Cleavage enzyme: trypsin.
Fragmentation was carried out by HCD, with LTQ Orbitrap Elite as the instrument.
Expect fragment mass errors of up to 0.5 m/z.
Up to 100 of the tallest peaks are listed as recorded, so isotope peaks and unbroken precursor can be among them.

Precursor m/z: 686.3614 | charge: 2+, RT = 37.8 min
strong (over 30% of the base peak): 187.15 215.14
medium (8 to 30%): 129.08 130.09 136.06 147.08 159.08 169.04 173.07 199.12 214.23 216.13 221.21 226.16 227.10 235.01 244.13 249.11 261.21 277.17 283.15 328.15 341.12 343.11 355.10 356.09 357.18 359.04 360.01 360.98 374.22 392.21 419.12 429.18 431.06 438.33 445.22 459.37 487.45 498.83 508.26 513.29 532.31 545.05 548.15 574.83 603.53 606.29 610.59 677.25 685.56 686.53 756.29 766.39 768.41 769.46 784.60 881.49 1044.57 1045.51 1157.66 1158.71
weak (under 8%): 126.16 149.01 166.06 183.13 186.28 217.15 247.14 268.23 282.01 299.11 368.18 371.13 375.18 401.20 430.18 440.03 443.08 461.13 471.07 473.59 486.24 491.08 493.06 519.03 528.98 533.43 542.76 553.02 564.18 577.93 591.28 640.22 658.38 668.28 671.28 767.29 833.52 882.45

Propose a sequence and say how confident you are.
TIIYDYASAINK
Certainty: 99%

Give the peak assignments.
a2+ 187.15, b2+ 215.14, y9+ 1044.57, y2-NH3+ 244.13, y8+ 881.49, y3+ 374.22, y10+ 1157.66, imm(Y) 136.06, parent-H2O++ 677.25, y2+ 261.21, y9+ M+1 1045.51, y5+ 532.31, y1-NH3+ 130.09, y1+ 147.08, b3+ 328.15, y1-H2O+ 129.08, y4+ 445.22, y7+ 766.39, y10+ M+1 1158.71, b5+ 606.29, y8+ M+1 882.45, y7+ M+1 767.29, y5+ M+1 533.43